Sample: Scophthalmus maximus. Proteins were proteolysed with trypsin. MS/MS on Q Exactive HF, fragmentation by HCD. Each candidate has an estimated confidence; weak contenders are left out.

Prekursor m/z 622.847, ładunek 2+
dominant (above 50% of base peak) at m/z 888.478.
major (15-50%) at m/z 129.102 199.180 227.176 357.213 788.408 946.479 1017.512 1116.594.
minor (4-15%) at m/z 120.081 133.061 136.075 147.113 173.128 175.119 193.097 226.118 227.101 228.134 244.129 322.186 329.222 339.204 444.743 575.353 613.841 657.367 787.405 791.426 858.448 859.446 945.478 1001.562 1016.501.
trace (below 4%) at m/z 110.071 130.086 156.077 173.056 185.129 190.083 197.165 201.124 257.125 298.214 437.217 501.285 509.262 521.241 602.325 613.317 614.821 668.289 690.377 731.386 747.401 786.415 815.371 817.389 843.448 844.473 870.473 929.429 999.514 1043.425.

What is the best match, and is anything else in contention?
KDIPTDVTLSR
Est. probability: 99%

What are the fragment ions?
173.128 is internal VT-CO | 175.119 is y_1 | 201.124 is internal VT | 226.118 is b_2-H2O | 227.101 is b_2-NH3 | 244.129 is b_2 | 329.222 is a_3 | 339.204 is b_3-H2O | 357.213 is b_3 | 444.743 is y_8++ | 501.285 is y_9++ | 575.353 is y_5 | 613.841 is prec-H2O++ | 690.377 is y_6 | 791.426 is y_7 | 888.478 is y_8 | 1001.562 is y_9 | 1116.594 is y_10
Apparently also in the isolation window: LLASAGQDNVVR/2 at m/z 621.85, with 227.176 is b_2 | 298.214 is b_3 | 602.325 is y_5 | 787.405 is y_7 | 858.448 is y_8 | 945.478 is y_9